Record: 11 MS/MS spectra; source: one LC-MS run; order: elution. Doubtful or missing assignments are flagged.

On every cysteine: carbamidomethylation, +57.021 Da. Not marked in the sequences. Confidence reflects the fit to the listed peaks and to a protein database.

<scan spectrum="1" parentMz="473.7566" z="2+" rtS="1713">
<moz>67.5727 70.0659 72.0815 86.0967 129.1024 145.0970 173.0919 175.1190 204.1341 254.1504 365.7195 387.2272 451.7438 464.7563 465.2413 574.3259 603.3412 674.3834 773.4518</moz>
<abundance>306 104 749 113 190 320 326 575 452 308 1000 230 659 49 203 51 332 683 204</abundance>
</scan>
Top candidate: unknown

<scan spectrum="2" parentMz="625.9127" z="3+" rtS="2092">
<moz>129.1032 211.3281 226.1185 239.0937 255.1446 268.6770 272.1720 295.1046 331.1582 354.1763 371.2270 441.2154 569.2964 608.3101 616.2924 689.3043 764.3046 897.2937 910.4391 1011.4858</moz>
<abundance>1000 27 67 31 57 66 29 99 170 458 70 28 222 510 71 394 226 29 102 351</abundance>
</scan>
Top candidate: unassigned

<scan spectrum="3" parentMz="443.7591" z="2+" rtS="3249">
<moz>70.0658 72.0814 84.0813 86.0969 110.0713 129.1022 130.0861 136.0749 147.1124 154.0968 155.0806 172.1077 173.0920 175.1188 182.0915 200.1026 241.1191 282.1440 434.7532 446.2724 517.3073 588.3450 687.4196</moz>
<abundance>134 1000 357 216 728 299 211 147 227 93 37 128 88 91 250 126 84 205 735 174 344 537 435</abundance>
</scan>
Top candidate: QAVAATLGR
Confidence: 95%
Explained intensity: 66%; Cleavages seen: 5 of 8; Protein match: DNA helicase II (uvrD, Q88C31); Location: 19-27
What each peak is: 72.0814 [immonium V]; 86.0969 [immonium L/I]; 155.0806 [internal AT-H2O]; 172.1077 [a_2]; 173.0920 [internal AT]; 175.1188 [y_1]; 182.0915 [b_2-H2O]; 200.1026 [b_2]; 282.1440 [b_3-NH3]; 434.7532 [precursor-H2O^2]; 446.2724 [y_4]; 517.3073 [y_5]; 588.3450 [y_6]; 687.4196 [y_7]

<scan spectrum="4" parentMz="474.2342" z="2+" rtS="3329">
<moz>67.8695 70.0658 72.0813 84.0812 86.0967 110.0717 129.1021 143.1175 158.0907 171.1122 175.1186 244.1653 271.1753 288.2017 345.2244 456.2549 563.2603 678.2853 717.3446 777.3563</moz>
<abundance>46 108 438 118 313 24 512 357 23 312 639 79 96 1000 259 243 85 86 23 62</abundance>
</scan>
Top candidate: AVVDGMAER
Confidence: 90%
Explained intensity: 42%; Cleavages seen: 4 of 8; Protein match: Oxidoreductase, short-chain dehydrogenase/reductase family (PP_2540, Q88JV7); Location: 123-131
What each peak is: 72.0813 [immonium V]; 143.1175 [a_2]; 158.0907 [y_1-NH3]; 171.1122 [b_2]; 175.1186 [y_1]; 563.2603 [y_5]; 678.2853 [y_6]; 777.3563 [y_7]

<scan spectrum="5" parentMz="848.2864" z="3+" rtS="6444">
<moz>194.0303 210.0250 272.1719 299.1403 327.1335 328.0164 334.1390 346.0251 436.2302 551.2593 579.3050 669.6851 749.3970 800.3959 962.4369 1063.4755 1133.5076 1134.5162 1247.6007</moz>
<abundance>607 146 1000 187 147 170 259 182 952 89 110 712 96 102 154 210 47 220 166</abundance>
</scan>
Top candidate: unassigned

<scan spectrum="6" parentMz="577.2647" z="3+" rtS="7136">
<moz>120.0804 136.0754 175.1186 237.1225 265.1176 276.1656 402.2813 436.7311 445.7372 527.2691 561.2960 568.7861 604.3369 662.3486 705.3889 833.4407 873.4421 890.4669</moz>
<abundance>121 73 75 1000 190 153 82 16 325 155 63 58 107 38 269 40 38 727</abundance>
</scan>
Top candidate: not identified

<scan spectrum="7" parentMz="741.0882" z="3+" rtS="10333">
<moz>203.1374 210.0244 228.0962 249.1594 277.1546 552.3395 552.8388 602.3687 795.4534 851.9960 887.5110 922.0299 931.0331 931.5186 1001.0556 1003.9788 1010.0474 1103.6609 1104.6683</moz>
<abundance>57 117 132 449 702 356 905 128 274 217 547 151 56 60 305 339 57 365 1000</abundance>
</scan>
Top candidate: VKLTGPAPLALERQDLASASAL
Confidence: 60%
What each peak is: 203.1374 [y_2]; 795.4534 [b_15^2]; 851.9960 [b_16^2]; 887.5110 [b_17^2]; 922.0299 [b_18-H2O^2]; 931.0331 [b_18^2]; 1001.0556 [b_20-H2O^2]; 1010.0474 [b_20^2]

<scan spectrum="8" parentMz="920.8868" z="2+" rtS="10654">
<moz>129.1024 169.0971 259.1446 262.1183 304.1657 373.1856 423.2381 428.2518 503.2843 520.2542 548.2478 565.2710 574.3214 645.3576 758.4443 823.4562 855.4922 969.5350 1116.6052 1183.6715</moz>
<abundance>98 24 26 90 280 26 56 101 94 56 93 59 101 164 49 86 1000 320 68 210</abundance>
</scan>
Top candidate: no reliable match

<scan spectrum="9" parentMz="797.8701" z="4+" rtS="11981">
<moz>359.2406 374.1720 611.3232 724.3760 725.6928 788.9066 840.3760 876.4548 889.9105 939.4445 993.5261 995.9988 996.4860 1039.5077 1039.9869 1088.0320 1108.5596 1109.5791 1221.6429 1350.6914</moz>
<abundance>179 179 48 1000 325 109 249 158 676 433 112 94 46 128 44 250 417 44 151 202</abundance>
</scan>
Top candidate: none found

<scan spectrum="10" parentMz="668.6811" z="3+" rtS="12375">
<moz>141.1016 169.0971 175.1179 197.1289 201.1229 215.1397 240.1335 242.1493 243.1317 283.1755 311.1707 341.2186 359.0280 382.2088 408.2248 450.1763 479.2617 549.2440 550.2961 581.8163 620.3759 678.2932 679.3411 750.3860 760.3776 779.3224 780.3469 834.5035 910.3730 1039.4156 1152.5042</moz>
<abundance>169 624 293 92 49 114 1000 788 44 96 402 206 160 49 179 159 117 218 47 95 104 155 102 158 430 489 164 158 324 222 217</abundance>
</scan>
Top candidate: APAPAAPAEKHASEAETTVR
Confidence: 60%
What each peak is: 141.1016 [a_2]; 169.0971 [b_2]; 175.1179 [y_1]; 240.1335 [b_3]; 311.1707 [internal APAA]; 408.2248 [b_5]; 479.2617 [b_6]; 679.3411 [y_12^2]

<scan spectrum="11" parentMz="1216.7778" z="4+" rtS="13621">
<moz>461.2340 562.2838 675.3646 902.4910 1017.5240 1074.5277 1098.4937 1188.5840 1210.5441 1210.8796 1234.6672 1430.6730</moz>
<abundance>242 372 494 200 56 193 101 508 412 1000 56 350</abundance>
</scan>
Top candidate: not identified

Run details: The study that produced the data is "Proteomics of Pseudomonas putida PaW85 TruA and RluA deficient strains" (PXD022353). The biological source of the sample is Pseudomonas putida KT2440. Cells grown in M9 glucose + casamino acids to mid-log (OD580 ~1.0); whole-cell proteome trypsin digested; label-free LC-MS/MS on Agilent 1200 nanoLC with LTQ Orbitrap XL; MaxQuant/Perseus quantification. Conditions of this sample: strain: PaW85 (KT2440 isogenic); material: whole cells; genotype: truA deletion; medium: M9 glucose + casamino acids; time: mid-log phase. The protease here was trypsin. The mass spectrometer used for acquisition was LTQ Orbitrap XL.